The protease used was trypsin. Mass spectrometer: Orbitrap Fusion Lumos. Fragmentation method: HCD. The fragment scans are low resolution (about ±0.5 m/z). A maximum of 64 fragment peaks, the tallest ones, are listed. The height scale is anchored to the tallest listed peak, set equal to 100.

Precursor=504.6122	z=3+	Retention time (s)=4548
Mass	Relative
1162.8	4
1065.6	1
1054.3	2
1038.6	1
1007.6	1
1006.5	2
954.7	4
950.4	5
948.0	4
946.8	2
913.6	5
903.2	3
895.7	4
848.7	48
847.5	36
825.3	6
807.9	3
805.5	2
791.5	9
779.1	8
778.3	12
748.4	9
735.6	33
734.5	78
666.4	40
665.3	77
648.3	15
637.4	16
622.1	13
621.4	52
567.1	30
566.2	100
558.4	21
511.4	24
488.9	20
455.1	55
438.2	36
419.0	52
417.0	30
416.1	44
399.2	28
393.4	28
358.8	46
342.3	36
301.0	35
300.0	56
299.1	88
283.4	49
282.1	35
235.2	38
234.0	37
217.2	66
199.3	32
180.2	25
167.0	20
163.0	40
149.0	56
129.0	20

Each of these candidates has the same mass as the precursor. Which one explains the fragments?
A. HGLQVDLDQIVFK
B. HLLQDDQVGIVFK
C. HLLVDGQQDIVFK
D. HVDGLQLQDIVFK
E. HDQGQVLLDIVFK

Select E (HDQGQVLLDIVFK). Matches (b and y ions) = 3 for A, 3 for B, 3 for C, 3 for D and 11 for E.

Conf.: 99%
Fragment annotation: {"y3": 393.4, "y5": 621.4, "y6": 734.5, "y7": 847.5, "b4": 438.2, "b5": 566.2, "b6": 665.3, "b7": 778.3, "b9": 1006.5, "b6-NH3": 648.3, "b5 isotope": 567.1, "b6 isotope": 666.4, "y6 isotope": 735.6, "b9 isotope": 1007.6}